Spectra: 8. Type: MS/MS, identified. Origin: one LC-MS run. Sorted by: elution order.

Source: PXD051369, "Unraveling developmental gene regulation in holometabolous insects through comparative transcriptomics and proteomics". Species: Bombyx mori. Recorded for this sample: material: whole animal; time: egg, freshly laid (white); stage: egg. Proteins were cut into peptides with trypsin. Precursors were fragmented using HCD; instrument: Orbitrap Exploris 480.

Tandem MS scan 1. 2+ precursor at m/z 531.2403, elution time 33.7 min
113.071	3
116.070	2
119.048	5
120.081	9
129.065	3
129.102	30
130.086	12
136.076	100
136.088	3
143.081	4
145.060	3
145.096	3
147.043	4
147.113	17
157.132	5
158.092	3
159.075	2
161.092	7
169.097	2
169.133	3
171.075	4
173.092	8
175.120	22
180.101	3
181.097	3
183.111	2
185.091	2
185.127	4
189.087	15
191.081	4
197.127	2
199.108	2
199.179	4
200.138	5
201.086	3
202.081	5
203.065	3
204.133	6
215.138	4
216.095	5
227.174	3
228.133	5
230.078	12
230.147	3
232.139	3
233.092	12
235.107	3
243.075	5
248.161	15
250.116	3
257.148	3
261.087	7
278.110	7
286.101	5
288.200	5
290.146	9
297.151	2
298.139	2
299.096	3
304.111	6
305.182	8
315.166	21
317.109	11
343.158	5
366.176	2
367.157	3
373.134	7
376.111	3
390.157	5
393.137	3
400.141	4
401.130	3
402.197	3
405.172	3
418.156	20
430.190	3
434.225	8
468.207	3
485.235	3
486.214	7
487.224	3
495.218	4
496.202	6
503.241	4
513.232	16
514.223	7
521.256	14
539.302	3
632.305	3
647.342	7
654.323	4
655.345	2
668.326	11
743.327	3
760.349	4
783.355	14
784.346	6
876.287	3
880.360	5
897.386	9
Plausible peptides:
* YNDFSGETK at M+1: 0.90
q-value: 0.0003 | Observed mass: 1060.466 Da (M+1 peak) | Residues whose order the peaks leave open: G6-E7
Peak labels:
mz,ion
120.081,immonium F
129.102,y1-H2O
130.086,y1-NH3
136.076,immonium Y
147.113,y1
230.147,y2-H2O
248.161,y2
250.116,a2
261.087,b2-NH3
278.110,b2
376.111,b3-NH3
393.137,b3
434.225,y4
503.241,y5-H2O
521.256,y5
668.326,y6
783.355,y7
880.360,y8-NH3
897.386,y8

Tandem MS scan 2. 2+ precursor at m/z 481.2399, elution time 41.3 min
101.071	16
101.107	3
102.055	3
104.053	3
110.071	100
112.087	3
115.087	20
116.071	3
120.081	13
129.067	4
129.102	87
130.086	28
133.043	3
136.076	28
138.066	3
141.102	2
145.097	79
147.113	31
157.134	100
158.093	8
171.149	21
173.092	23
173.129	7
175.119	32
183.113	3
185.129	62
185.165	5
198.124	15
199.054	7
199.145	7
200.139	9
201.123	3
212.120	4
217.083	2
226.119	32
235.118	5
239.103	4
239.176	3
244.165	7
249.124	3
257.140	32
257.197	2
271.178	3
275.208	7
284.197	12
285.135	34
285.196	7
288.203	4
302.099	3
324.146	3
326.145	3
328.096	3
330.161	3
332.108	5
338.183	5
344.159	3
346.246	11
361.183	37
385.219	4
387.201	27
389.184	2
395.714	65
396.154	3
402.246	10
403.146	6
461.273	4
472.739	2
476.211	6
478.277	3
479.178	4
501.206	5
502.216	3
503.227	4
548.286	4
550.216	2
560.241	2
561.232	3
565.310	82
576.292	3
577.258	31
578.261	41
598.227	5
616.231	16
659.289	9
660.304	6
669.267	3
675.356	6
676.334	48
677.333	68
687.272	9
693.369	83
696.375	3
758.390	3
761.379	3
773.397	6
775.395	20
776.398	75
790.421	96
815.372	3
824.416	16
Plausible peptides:
* HFTDDAKK: 0.99
Error: -1.3 ppm | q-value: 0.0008 | Observed mass: 960.465 Da | Residues whose order the peaks leave open: none
Peak labels:
mz,ion
101.107,immonium K
110.071,immonium H
120.081,immonium F
129.102,y1-H2O
130.086,y1-NH3
147.113,y1
257.140,a2
257.197,y2-H2O
275.208,y2
285.135,b2
302.099,internal-DDA
332.108,internal-TDD
346.246,y3
403.146,internal-TDDA
461.273,y4
479.178,internal-FTDD
501.206,b4
576.292,y5
598.227,b5-H2O
616.231,b5
669.267,b6-H2O
677.333,y6
687.272,b6
815.372,b7
824.416,y7

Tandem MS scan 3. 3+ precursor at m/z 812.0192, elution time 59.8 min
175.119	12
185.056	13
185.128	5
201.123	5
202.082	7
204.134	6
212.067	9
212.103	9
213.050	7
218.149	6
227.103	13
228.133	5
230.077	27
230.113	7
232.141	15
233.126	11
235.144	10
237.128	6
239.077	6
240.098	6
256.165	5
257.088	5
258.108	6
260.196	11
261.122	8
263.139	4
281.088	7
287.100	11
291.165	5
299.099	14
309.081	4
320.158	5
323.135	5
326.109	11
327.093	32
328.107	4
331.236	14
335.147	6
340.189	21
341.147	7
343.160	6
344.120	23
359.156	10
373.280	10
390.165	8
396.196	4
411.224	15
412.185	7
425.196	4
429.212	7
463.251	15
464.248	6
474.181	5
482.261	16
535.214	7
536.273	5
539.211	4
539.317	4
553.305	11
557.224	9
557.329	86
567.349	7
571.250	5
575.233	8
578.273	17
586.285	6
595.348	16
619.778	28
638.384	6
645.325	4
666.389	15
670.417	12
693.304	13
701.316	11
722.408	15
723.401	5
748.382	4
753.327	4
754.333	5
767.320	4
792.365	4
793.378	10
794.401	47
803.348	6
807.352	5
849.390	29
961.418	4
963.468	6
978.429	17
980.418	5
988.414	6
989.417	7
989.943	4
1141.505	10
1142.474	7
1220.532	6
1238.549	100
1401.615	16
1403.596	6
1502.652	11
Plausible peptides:
* DNGGIDTEQTYPYEGVDDKC[Carbamidomethyl]R at M+2: 0.99
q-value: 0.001 | Observed mass: 2433.036 Da (M+2 peak) | Residues whose order the peaks leave open: D1-N2, D6-Q9
Peak labels:
mz,ion
175.119,y1
202.082,a2
212.067,b2-H2O
213.050,b2-NH3
228.133,internal-GGI
230.077,b2
287.100,b3
326.109,b4-H2O
327.093,b4-NH3
335.147,y2
341.147,internal-TEQ-H2O
343.160,internal-GGID
344.120,b4
359.156,internal-TEQ
390.165,internal-PYE
425.196,y7^2
463.251,y3
474.181,internal-DTEQ
571.250,y9^2
578.273,y4
619.778,y10^2
693.304,y5
701.316,y11^2
792.365,y6
807.352,y13-NH3^2
849.390,y7
961.418,y8-NH3
978.429,y8
988.414,y16^2
1141.505,y9
1220.532,y10-H2O
1238.549,y10
1401.615,y11
1502.652,y12

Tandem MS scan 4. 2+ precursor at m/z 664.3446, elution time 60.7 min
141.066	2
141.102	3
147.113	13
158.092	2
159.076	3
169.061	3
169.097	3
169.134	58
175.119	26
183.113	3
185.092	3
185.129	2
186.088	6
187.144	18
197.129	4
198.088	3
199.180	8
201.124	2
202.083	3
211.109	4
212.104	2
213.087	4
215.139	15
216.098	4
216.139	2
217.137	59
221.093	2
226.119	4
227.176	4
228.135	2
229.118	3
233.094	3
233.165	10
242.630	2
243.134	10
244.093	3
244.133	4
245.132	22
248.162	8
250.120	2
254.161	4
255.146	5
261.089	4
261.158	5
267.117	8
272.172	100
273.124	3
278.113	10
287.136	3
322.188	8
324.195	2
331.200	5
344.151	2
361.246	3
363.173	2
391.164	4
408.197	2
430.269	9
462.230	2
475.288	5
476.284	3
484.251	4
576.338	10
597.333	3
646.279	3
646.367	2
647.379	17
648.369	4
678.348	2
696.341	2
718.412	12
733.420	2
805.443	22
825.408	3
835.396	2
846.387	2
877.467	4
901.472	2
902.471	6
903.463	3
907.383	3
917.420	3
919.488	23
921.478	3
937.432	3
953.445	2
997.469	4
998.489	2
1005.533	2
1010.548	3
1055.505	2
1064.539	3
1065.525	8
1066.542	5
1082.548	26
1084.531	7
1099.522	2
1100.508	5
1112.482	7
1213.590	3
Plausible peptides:
* LMYNSAATNLTK at M+1: 0.99
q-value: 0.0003 | Observed mass: 1326.675 Da (M+1 peak) | Residues whose order the peaks leave open: none
Peak labels:
mz,ion
147.113,y1
217.137,a2
245.132,b2
248.162,y2
287.136,internal-ATN
324.195,y6^2
361.246,y3
408.197,b3
475.288,y4
576.338,y5
647.379,y6
718.412,y7
805.443,y8
901.472,y9-H2O
902.471,y9-NH3
919.488,y9
1064.539,y10-H2O
1065.525,y10-NH3
1082.548,y10
1213.590,y11

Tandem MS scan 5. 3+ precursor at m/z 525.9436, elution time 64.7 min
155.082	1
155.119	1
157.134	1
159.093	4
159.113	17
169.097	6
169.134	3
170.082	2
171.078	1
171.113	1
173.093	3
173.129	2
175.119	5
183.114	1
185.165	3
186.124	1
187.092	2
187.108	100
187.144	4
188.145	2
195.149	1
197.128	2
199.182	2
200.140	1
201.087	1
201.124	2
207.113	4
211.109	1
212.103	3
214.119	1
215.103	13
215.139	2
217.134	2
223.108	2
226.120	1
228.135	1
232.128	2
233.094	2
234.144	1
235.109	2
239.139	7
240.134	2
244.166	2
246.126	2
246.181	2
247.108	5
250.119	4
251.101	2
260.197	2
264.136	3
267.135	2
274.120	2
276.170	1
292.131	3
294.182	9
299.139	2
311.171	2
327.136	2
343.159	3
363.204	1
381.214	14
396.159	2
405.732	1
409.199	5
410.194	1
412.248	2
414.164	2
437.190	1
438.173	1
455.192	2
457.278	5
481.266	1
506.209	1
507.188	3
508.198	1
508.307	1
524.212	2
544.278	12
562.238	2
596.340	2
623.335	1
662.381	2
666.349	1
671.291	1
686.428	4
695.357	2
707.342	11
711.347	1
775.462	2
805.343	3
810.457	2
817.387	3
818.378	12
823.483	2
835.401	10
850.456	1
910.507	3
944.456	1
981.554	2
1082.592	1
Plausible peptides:
* SVGSYTASHGIELVR: 0.99
Error: +2.3 ppm | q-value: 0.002 | Observed mass: 1574.809 Da | Residues whose order the peaks leave open: S1-V2, G3-S4, G10-V14
Peak labels:
mz,ion
159.113,a2
169.097,b2-H2O
175.119,y1
187.108,b2
226.120,b3-H2O
412.248,y7^2
623.335,y11^2
686.428,y6
695.357,y13^2
823.483,y7
910.507,y8
981.554,y9
1082.592,y10

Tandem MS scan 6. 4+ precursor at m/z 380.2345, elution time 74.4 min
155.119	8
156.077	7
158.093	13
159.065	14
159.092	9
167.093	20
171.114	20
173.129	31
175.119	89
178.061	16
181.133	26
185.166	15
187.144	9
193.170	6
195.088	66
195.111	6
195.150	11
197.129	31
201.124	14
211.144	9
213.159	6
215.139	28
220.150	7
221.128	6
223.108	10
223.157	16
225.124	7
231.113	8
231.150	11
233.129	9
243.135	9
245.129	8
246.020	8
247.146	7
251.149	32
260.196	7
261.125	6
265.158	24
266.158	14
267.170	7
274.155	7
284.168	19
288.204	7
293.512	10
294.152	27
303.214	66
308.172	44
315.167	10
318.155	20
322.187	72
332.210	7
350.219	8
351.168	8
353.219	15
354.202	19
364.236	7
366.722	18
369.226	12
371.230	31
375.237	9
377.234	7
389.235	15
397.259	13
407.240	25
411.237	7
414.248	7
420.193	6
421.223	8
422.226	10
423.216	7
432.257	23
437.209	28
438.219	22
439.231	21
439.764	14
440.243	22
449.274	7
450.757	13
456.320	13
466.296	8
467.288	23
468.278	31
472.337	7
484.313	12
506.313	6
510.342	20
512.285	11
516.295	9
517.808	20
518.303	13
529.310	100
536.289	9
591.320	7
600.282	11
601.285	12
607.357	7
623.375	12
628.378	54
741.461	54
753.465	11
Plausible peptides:
* [Acetyl]-KLSIVGHLVPEKR: 0.90
Error: -0.0 ppm | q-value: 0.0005 | Observed mass: 1516.909 Da | Residues whose order the peaks leave open: L2-S3
Peak labels:
mz,ion
158.093,y1-NH3
171.114,b1
175.119,y1
265.158,y4^2
267.170,b2-NH3
293.512,y7^3
303.214,y2
308.172,internal-GHL
350.219,internal-HLV
353.219,b3-H2O
354.202,b3-NH3
371.230,b3
389.235,b7^2
407.240,internal-IVGH
414.248,y3-H2O
432.257,y3
439.764,y7^2
456.320,a4
467.288,b4-NH3
468.278,y8^2
484.313,b4
512.285,y4-NH3
517.808,y9^2
529.310,y4
623.375,b6-NH3
628.378,y5
741.461,y6

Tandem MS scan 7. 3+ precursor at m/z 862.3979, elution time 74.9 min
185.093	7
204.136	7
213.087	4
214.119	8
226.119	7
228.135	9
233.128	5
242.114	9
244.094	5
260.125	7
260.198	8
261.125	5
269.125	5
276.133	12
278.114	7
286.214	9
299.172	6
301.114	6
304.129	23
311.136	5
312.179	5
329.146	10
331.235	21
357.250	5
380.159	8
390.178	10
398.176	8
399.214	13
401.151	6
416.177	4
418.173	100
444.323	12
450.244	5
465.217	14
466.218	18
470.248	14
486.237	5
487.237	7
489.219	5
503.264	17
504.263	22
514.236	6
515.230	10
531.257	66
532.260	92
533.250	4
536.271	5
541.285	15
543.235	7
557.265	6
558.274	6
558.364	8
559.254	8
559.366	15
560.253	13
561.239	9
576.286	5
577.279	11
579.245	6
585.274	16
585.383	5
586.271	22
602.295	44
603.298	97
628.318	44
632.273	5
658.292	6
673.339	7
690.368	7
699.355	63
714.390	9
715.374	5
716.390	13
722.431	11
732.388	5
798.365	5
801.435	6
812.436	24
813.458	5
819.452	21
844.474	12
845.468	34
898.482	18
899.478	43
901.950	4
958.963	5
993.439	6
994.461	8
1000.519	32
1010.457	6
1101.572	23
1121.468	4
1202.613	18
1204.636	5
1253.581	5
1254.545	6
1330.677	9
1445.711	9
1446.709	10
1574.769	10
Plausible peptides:
* TGTSSYADNLEDQTTTSLASAASHR at M+1: 0.99
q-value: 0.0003 | Observed mass: 2584.172 Da (M+1 peak) | Residues whose order the peaks leave open: T1-T3, S4-Y6, D8-L10, H24-R25
Peak labels:
mz,ion
242.114,b3-H2O
260.125,b3
301.114,internal-ADN
312.179,y2
329.146,b4-H2O
399.214,y3
416.177,b5-H2O
450.244,y9^2
470.248,y4
541.285,y5
579.245,b6-H2O
628.318,y6
699.355,y7
812.436,y8
899.478,y9
958.963,y18^2
994.461,y19^2
1000.519,y10
1010.457,b10
1101.572,y11
1121.468,b11-H2O
1202.613,y12
1330.677,y13
1445.711,y14
1446.709,y14 13C
1574.769,y15

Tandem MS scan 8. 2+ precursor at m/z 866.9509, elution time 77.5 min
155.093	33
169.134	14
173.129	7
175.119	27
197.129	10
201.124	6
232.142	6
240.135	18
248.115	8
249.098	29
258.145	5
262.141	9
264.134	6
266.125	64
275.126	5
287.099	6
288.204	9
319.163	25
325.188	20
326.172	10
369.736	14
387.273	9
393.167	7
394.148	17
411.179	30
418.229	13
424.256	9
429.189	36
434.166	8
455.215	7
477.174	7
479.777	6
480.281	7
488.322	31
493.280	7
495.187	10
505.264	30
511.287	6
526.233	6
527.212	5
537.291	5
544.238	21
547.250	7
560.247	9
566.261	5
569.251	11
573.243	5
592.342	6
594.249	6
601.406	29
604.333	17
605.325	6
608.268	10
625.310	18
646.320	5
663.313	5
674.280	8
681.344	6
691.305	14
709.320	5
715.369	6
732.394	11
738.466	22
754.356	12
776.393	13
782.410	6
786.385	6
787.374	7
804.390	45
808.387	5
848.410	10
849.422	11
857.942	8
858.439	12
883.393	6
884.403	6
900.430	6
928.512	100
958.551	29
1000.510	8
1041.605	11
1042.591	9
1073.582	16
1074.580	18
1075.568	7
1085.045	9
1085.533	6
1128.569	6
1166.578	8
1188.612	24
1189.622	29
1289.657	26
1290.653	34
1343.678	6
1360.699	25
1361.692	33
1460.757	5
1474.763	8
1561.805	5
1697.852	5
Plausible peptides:
* KENGDFIPVQVSVGDK at M+1: 0.99
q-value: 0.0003 | Observed mass: 1731.887 Da (M+1 peak) | Residues whose order the peaks leave open: K1-E2, G4-D5, P8-V9, D15-K16
Peak labels:
mz,ion
240.135,b2-H2O
258.145,b2
262.141,y2
287.099,internal-NGD
319.163,y3
325.188,internal-PVQ
418.229,y4
424.256,internal-PVQV
434.166,internal-NGDF
505.264,y5
511.287,internal-PVQVS
526.233,b5-H2O
527.212,b5-NH3
544.238,b5
604.333,y6
605.325,b11-H2O^2
663.313,a6
674.280,b6-NH3
691.305,b6
715.369,y7-NH3
732.394,y7
776.393,a7
786.385,b7-H2O
787.374,b7-NH3
804.390,b7
857.942,precursor-NH3^2
858.439,precursor-NH3^2 13C
884.403,b8-NH3
928.512,y9
1000.510,b9
1041.605,y10
1128.569,b10
1343.678,y13-NH3
1360.699,y13
1361.692,y13 13C
1474.763,y14